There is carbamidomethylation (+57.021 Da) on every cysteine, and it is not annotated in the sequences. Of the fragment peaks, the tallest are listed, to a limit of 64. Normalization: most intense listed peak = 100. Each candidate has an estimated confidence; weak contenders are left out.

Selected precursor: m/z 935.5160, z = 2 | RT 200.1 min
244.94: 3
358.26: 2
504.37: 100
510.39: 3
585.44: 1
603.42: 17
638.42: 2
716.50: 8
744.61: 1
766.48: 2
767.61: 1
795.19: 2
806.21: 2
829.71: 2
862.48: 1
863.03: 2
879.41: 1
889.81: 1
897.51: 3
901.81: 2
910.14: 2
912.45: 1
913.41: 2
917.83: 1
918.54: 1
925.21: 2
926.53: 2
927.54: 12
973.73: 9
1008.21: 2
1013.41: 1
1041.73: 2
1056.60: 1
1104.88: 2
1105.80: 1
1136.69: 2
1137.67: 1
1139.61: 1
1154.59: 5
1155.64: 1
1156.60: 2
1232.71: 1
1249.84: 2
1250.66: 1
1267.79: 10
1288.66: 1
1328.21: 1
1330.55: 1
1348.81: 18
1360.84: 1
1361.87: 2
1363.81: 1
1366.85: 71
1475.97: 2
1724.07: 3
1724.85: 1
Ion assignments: 504.37 = y4, 510.39 = b5, 603.42 = y5, 638.42 = b7, 716.50 = y6, 829.71 = y7, 897.51 = b9, 973.73 = y9, 1136.69 = b12-H2O, 1154.59 = b12, 1155.64 = b12 M+1, 1267.79 = b13, 1348.81 = b14-H2O, 1366.85 = b14, 1724.07 = b17
Rank 1: APILDGAQMGSLLVPFIK
Posterior probability: 99%
PTMs: none
Elemental formula: C87H144N20O23S
Error: -13.9 ppm
Explained intensity: 78%
Cleavages seen: 8 of 17
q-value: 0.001
Measured neutral mass: 1869.017 Da
Stretches of unproven order: A1-D5, G6-A7, Q8-M9, G10-S11, P15-I17

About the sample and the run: Origin (species): Desulfosarcina variabilis str. Montpellier. Cell pellets lysed in urea/thiourea, reduced, alkylated, trypsin digested in solution; nanoLC 240-min gradient, captive spray, amaZon speed ETD ion trap, positive mode, top 20 MS/MS. Sample details: strain: 3be13; material: cell pellet. Proteins were subjected to digestion with trypsin. MS/MS acquired on Bruker Daltonics amaZon series. Fragments were measured at unit resolution, so match them within 0.5 m/z.